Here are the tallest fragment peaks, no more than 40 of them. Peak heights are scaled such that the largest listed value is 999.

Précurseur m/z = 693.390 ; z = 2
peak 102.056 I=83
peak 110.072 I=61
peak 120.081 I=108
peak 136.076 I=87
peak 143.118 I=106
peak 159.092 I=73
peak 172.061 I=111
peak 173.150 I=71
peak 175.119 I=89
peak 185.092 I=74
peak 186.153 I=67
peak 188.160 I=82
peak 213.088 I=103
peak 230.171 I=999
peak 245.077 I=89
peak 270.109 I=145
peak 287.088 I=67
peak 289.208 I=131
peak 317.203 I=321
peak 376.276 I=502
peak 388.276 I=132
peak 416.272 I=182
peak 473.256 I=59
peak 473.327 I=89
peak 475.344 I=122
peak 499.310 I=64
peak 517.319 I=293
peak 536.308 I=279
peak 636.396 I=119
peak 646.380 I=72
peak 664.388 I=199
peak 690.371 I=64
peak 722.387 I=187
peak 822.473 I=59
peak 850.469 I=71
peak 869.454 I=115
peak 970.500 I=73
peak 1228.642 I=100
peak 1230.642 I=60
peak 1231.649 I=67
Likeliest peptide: (+229.16)-SVTFWC(+57.02)K(+229.16)
Estimated probability: 0.99
PTMs: a TMT 6/10/11-plex tag on the N-terminus, carbamidomethylation on C6 and a TMT 6/10/11-plex tag on K7 | Elemental formula: C59[13C]8H102N12[15N]2O15S | Bonds covered: 6 of 6 | From protein: Titin (Ttn, A2ASS6) | Position in protein: 14539-14545 | Protein's organism: Mus musculus
Assignments: 120.081 is imm(F); 159.092 is imm(W); 230.171 is tag ion; 289.208 is a1; 317.203 is b1; 376.276 is y1; 388.276 is a2; 416.272 is b2; 499.310 is b3-H2O; 517.319 is b3; 536.308 is y2; 636.396 is a4; 646.380 is b4-H2O; 664.388 is b4; 722.387 is y3; 822.473 is a5; 850.469 is b5; 869.454 is y4; 970.500 is y5

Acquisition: The sample material stems from Mus musculus. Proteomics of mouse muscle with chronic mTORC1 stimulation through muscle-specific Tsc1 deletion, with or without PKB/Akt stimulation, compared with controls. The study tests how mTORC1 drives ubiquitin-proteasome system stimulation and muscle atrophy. Conditions of this sample: material: skeletal muscle. Peptides were produced with trypsin as the protease. The instrument used was Q Exactive HF.